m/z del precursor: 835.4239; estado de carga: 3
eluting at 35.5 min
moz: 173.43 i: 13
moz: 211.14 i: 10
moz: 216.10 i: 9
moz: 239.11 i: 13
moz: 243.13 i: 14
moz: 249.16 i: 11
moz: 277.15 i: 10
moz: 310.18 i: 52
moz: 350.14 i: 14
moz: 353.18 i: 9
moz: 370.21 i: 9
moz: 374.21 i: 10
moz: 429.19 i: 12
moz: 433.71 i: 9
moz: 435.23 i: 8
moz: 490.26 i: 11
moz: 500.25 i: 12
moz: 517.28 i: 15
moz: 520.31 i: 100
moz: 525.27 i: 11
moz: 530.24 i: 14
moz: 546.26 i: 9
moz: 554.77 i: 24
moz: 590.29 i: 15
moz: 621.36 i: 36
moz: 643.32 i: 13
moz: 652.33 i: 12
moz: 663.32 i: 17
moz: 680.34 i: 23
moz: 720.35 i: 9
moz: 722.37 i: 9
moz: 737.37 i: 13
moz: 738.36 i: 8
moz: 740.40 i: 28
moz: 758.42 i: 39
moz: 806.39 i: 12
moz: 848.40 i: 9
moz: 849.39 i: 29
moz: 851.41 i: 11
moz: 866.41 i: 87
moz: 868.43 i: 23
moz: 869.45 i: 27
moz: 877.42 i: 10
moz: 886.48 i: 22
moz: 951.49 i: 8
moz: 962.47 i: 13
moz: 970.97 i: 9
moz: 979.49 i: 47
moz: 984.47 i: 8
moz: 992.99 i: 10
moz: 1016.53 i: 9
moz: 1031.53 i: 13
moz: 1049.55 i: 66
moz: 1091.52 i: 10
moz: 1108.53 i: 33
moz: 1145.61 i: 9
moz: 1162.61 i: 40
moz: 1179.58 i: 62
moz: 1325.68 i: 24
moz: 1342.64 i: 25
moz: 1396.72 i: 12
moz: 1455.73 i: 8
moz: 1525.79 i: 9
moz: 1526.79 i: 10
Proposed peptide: [Delta:H(2)C(2)]-KSQFYGEIEAYLYQHTPLYK
Est. probability: 85%
Competing matches: something unlisted (confidence 15%)
Intensity explained: 87%
Bond coverage: 15 of 19
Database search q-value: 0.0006
Protein: Major outer membrane protein (HMPREF0397_1003, D5RCR8)
Position in protein: 260-279
Order not fixed by the main ion series: K1-Q3, P17-L18, Y19-K20
Peak labels:
- 310.18: y2
- 520.31: y4
- 621.36: y5
- 758.42: y6
- 886.48: y7
- 1049.55: y8
- 525.27: y8²⁺
- 1162.61: y9
- 1325.68: y10
- 1396.72: y11
- 1525.79: y12
- 370.21: b3
- 517.28: b4
- 680.34: b5
- 737.37: b6
- 866.41: b7
- 433.71: b7²⁺
- 979.49: b8
- 490.26: b8²⁺
- 1108.53: b9
- 554.77: b9²⁺
- 1179.58: b10
- 590.29: b10²⁺
- 1342.64: b11
- 1455.73: b12
- 992.99: b16²⁺
- 740.40: y6-H2O
- 869.45: y7-NH3
- 435.23: y7-NH3²⁺
- 1031.53: y8-H2O
- 1145.61: y9-NH3
- 353.18: b3-NH3
- 500.25: b4-NH3
- 663.32: b5-NH3
- 720.35: b6-NH3
- 848.40: b7-H2O
- 849.39: b7-NH3
- 962.47: b8-NH3
- 1091.52: b9-NH3
- 546.26: b9-NH3²⁺
- 984.47: b16-NH3²⁺
- 951.49: a8
- 216.10: int SQ
- 239.11: int HT
- 243.13: int EI
- 249.16: int YL-CO
- 277.15: int YL
- 374.21: int PLY
- 530.24: int YQHT
- 1526.79: y12+i

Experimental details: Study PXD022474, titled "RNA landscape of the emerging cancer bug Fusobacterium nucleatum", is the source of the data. The sample was taken from Fusobacterium nucleatum subsp. nucleatum ATCC 23726. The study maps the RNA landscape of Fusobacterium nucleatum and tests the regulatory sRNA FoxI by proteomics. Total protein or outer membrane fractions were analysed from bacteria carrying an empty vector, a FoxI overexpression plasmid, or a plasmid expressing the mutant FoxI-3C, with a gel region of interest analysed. Conditions of this sample: strain: ATCC 23726. The peptides result from digestion with trypsin. Mass spectrometer Orbitrap Fusion, fragmentation HCD.